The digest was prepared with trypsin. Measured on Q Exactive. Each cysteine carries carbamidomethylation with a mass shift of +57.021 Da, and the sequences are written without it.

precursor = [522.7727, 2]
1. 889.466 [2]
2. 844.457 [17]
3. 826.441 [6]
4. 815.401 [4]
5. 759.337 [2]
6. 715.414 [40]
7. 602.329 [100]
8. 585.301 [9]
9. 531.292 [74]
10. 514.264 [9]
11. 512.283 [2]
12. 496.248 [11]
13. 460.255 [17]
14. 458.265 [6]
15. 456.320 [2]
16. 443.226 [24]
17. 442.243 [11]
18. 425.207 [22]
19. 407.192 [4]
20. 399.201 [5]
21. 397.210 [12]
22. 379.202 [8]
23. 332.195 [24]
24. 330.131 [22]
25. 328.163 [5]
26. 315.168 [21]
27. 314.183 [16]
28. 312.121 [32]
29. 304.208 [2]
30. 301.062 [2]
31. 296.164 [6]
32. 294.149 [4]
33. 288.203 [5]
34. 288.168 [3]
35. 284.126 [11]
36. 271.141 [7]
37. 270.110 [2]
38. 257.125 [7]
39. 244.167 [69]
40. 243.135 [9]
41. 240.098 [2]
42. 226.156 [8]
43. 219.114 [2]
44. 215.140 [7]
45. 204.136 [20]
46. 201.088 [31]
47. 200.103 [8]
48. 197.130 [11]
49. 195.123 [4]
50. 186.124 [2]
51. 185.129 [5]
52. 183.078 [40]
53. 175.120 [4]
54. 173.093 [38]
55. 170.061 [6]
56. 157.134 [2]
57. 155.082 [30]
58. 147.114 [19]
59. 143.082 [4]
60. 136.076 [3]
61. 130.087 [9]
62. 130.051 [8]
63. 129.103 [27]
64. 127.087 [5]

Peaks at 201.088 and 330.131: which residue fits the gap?
Gap: 129.043 | Match: glutamate (E) | Residue mass: 129.043

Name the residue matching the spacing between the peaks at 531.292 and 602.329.
The gap equals 71.037 and corresponds to alanine (A), which has a residue mass of 71.037.

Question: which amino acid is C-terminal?
Lysine, i.e. K.

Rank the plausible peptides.
EAELAAQQGK - secure

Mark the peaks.
602.329: y(6) | 531.292: y(5) | 183.078: b(2)-H2O | 715.414: y(7) | 173.093: a(2) | 312.121: b(3)-H2O | 201.088: b(2) | 129.103: y(1)-H2O | 332.195: y(3) | 443.226: y(4)-NH3 | 425.207: b(4)-H2O | 330.131: b(3) | 315.168: y(3)-NH3 | 204.136: y(2) | 147.114: y(1) | 460.255: y(4) | 844.457: y(8) | 314.183: y(3)-H2O | 442.243: y(4)-H2O | 496.248: b(5)-H2O | 130.087: y(1)-NH3 | 514.264: parent-NH3++ | 243.135: internal EL | 585.301: y(6)-NH3 | 200.103: internal AQ | 257.125: internal QQ | 271.141: internal AAQ | 215.140: internal EL-CO | 826.441: y(8)-H2O | 328.163: internal AQQ | 185.129: internal LA | 399.201: internal AAQQ | 143.082: internal AA | 157.134: internal LA-CO | 186.124: y(2)-H2O

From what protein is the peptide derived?
Glucosidase 2 subunit beta (PSL4, Q9FM96), residues 220 to 229 (shared; other genes: 4).

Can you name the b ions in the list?
b2 and b3.